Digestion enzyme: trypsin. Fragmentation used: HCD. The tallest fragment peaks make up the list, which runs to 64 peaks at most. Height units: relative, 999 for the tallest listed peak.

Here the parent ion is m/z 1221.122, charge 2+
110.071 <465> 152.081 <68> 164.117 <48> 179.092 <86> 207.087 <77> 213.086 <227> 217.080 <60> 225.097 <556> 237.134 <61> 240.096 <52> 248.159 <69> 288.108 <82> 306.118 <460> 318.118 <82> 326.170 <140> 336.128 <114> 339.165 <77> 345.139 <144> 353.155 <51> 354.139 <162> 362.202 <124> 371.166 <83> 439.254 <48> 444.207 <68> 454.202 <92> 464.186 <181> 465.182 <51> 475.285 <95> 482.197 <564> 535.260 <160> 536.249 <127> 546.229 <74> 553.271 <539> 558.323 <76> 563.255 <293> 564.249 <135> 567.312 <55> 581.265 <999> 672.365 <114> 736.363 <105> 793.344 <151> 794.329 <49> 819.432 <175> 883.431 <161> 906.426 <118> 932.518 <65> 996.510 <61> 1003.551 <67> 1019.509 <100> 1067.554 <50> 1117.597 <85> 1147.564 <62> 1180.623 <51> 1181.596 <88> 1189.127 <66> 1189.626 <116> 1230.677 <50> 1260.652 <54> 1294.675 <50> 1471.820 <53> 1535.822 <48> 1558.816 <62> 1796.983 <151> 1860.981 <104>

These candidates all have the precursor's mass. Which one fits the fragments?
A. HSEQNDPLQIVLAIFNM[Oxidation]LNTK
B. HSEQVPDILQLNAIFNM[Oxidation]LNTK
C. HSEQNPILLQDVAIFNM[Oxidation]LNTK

Candidate B.

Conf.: 0.99
Fragment matches: 248.16 y2, 362.20 y3, 475.29 y4, 736.36 y6, 883.43 y7, 996.51 y8, 1067.55 y9, 1181.60 y10, 1294.68 y11, 1535.82 y13, 1860.98 y16, 225.10 b2, 354.14 b3, 482.20 b4, 581.27 b5, 793.34 b7, 906.43 b8, 1019.51 b9, 1147.56 b10, 1260.65 b11, 1558.82 b14, 558.32 y5-CH4SO, 672.37 y6-CH4SO, 819.43 y7-CH4SO, 932.52 y8-CH4SO, 1003.55 y9-CH4SO, 1117.60 y10-CH4SO, 1230.68 y11-CH4SO, 1471.82 y13-CH4SO, 1796.98 y16-CH4SO, 207.09 b2-H2O, 336.13 b3-H2O, 464.19 b4-H2O, 563.26 b5-H2O, 454.20 a4, 553.27 a5, 1189.13 p-CH4SO++, 213.09 internal PD, 217.08 internal SE, 326.17 internal PDI, 345.14 internal SEQ, 439.25 internal PDIL, 444.21 internal SEQV, 567.31 internal PDILQ, 110.07 imm. H, 1189.63 p-CH4SO++ iso1